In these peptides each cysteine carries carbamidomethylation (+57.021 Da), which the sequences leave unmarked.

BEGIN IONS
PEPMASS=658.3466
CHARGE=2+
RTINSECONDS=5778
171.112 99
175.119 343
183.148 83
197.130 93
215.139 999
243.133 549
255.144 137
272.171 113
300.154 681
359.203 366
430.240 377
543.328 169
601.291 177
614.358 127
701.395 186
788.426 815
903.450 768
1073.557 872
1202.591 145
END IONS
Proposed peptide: LEGLDSSALASPR (0.99)
Mods: none; Calculated monoisotopic mass: 1314.6779 Da; Mass error: +0.5 ppm; Bonds covered: 12 of 12; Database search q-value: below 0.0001
Identified fragments: internal GL at 171.112, y1 at 175.119, a2 at 215.139, b2 at 243.133, y2-NH3 at 255.144, y2 at 272.171, b3 at 300.154, y3 at 359.203, y4 at 430.240, y5 at 543.328, y6 at 614.358, y7 at 701.395, y8 at 788.426, y9 at 903.450, y11 at 1073.557, y12 at 1202.591

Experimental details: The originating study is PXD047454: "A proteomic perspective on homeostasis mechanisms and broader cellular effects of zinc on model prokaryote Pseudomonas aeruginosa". The origin of the sample is Pseudomonas aeruginosa PAO1. Experimental condition: material: cells; medium: M9 minimal medium; time: 16 h (mid-log phase). The sample was digested using trypsin. Acquired on Q Exactive.